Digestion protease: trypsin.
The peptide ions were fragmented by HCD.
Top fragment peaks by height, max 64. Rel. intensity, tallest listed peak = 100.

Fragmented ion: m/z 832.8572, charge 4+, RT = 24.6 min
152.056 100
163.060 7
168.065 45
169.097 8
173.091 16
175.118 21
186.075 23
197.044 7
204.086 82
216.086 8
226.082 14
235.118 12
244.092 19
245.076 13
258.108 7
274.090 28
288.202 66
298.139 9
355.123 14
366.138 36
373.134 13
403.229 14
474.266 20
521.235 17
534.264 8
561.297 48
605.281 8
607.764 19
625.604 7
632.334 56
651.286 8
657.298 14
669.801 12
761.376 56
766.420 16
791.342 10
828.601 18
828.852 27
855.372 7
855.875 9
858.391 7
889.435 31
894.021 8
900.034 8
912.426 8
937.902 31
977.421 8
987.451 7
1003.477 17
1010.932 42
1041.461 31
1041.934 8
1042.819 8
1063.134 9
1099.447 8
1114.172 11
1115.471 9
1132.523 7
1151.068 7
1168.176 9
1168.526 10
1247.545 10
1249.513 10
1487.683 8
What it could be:
* TAM[Oxidation]STPHVAEPAENEQDEQDENGAEASADLR, 98%
Mods: oxidation on M3
Calculated monoisotopic mass: 3327.4070 Da
Observed mass: 3327.400 Da
Residues whose order the peaks leave open: T1-A2, M3-A9, P11-A12, N14-E15, D17-Q19, G23-A24
Assigned peaks:
152.056 100 unknown
163.060 7 unknown
168.065 45 unknown
169.097 8 unknown
173.091 16 b2
175.118 21 y1
186.075 23 unknown
197.044 7 unknown
204.086 82 unknown
216.086 8 unknown
226.082 14 unknown
235.118 12 unknown
244.092 19 unknown
245.076 13 unknown
258.108 7 internal-GAE
274.090 28 unknown
288.202 66 y2
298.139 9 internal-AEP
355.123 14 internal-ENE-H2O
366.138 36 unknown
373.134 13 internal-ENE
403.229 14 y3
474.266 20 y4
521.235 17 b10++
534.264 8 internal-PHVAE
561.297 48 y5
605.281 8 b12++
607.764 19 unknown
625.604 7 unknown
632.334 56 y6
651.286 8 unknown
657.298 14 unknown
669.801 12 b13++
761.376 56 y7
766.420 16 unknown
791.342 10 b15++
828.601 18 parent-NH3++++
828.852 27 parent-NH3++++ isotope
855.372 7 b16++
855.875 9 b16++ isotope
858.391 7 unknown
889.435 31 y9
894.021 8 unknown
900.034 8 unknown
912.426 8 b9
937.902 31 unknown
977.421 8 unknown
987.451 7 unknown
1003.477 17 y10
1010.932 42 unknown
1041.461 31 b10
1041.934 8 unknown
1042.819 8 unknown
1063.134 9 unknown
1099.447 8 unknown
1114.172 11 unknown
1115.471 9 unknown
1132.523 7 y11
1151.068 7 unknown
1168.176 9 unknown
1168.526 10 unknown
1247.545 10 y12
1249.513 10 unknown
1487.683 8 unknown